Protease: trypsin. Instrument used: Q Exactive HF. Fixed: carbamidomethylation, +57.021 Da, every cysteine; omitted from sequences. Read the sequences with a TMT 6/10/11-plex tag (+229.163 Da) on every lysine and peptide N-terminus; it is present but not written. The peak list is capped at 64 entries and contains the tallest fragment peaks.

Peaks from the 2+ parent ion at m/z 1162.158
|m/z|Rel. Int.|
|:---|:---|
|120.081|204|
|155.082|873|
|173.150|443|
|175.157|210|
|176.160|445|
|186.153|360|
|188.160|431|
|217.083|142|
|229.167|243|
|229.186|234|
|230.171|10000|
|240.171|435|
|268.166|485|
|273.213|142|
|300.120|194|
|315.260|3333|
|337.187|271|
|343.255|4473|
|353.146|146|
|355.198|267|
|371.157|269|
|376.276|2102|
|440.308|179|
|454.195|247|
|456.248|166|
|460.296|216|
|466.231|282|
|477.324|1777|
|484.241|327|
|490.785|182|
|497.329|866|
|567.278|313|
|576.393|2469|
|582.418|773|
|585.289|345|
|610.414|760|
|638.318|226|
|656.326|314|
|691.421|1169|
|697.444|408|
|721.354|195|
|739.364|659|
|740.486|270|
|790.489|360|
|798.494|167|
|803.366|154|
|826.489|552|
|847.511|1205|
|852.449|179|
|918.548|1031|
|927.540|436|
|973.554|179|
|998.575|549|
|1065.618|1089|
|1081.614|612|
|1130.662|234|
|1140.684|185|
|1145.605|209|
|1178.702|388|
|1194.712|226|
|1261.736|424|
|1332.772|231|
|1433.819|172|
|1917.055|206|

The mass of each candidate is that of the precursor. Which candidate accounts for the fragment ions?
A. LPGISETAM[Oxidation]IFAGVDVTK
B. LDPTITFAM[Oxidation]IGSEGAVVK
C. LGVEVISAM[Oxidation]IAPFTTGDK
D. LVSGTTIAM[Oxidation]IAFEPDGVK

Final answer: A, LPGISETAM[Oxidation]IFAGVDVTK. Number of matched b and y ions: 18 for A, 3 for B, 2 for C and 2 for D.

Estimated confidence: 0.99
Explained peaks: 230.171 = whole tag; 343.255 = b1; 315.260 = a1; 576.393 = y3; 376.276 = y1; 477.324 = y2; 847.511 = y6; 691.421 = y4; 1065.618 = y8; 918.548 = y7; 155.082 = PG internal; 497.329 = b3; 582.418 = a4; 610.414 = b4; 1081.614 = b9-64; 826.489 = b6; 998.575 = b8; 268.166 = PGI internal; 927.540 = b7; 1261.736 = y10-64; 697.444 = b5; 1178.702 = y9; 790.489 = y5; 585.289 = PGISET internal; 484.241 = PGISE internal; 355.198 = PGIS internal; 1332.772 = y11-64; 460.296 = y2-17; 1145.605 = b9; 1917.055 = y17-64; 120.081 = imm F; 440.308 = b2; 1433.819 = y12-64; 798.494 = a6; 217.083 = SE internal